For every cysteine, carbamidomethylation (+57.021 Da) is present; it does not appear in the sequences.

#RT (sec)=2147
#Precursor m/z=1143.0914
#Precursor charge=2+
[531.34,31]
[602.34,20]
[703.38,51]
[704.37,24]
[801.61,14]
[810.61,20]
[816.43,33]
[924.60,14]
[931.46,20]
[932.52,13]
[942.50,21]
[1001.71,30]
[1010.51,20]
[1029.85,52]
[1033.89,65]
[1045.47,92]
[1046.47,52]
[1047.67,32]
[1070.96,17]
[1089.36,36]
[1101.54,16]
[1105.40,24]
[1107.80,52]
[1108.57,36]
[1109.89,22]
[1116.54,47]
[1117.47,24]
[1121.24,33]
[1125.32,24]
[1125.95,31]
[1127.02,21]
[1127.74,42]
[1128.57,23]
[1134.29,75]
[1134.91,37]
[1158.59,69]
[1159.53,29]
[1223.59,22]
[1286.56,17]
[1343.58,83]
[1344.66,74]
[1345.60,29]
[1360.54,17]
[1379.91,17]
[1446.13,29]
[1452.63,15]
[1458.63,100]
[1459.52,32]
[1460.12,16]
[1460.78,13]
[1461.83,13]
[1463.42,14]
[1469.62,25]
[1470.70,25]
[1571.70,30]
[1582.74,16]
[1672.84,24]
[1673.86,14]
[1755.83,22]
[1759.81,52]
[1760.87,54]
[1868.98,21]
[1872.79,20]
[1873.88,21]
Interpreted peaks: y4+ = 531.34, y5+ = 602.34, y6+ = 703.38, y7+ = 816.43, y8+ = 931.46, y9+ = 1045.47, y10+ = 1158.59, y11+ = 1286.56, y12+ = 1343.58, y13+ = 1458.63, y14+ = 1571.70, y15+ = 1672.84, y16+ = 1759.81, y19++ = 1029.85, b9+ = 942.50, b14+ = 1469.62, b15+ = 1582.74, b18+ = 1868.98, b9-H2O+ = 924.60, b12-NH3+ = 1223.59, b14-NH3+ = 1452.63, p-H2O++ = 1134.29, y6+ isotope = 704.37, y8+ isotope = 932.52, y9+ isotope = 1046.47, y10+ isotope = 1159.53, y12+ isotope = 1344.66, y13+ isotope = 1459.52, b14+ isotope = 1470.70, y15+ isotope = 1673.86, y16+ isotope = 1760.87
Proposed sequence: INGQISTLDGQINDLTANLER (99%)
Modified residues: none; Cleavages seen: 15 of 20; Observed mass: 2284.168 Da; Residues whose order the peaks leave open: I1-N2, G3-I5, L19-R21

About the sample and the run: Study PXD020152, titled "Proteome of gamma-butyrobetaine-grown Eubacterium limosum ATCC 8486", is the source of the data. Sample species: Eubacterium limosum. Sample details: strain: ATCC 8486; genome: CP019962.1; material: cells; treatment: gamma-butyrobetaine as growth substrate; dose: 50 mM; medium: defined anaerobic low salt medium. Proteins were cut into peptides with trypsin. The mass spectrometer was Orbitrap Fusion. Fragment masses are of low resolution, good to about 0.5 m/z.